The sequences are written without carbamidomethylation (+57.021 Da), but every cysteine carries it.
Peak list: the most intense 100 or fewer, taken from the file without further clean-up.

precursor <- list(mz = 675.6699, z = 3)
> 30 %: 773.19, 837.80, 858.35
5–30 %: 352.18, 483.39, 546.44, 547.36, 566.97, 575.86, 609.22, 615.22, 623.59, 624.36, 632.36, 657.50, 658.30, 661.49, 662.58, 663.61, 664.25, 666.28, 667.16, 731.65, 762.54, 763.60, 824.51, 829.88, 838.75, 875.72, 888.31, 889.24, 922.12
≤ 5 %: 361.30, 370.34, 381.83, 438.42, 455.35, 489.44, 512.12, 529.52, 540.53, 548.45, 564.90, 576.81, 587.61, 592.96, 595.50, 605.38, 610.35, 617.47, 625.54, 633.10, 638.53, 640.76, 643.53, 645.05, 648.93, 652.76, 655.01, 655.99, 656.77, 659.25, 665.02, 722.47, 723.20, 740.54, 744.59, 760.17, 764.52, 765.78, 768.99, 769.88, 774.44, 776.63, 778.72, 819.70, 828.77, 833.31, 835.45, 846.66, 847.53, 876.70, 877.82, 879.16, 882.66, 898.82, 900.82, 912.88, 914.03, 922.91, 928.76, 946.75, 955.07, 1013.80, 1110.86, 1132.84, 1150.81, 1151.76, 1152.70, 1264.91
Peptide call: SYTPVIDVAGFLSEGQEGR
ID confidence: confident, 99%
Elemental formula: C89H137N23O31
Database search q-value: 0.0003
Ions assigned:
ion	m/z
y3	361.30
y4	489.44
y5	546.44
y7	762.54
y16²⁺	837.80
y17²⁺	888.31
b6	661.49
b7	776.63
b9	946.75
y6-H2O	657.50
b6-H2O	643.53
b12-H2O²⁺	623.59
b13-H2O²⁺	667.16
b14-H2O²⁺	731.65
b8 or y8	875.72
y5 isotope	547.36
y7 isotope	763.60

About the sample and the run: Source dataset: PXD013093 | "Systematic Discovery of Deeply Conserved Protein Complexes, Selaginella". The material is from Selaginella moellendorffii. Sample details: run type: fraction series; material: green tissue; extract: native protein extract, size exclusion chromatography; fraction: SEC fraction 30. Proteolysis was carried out with trypsin. Source instrument: Orbitrap Fusion Lumos. MS2 resolution: low (0.5 m/z tolerance).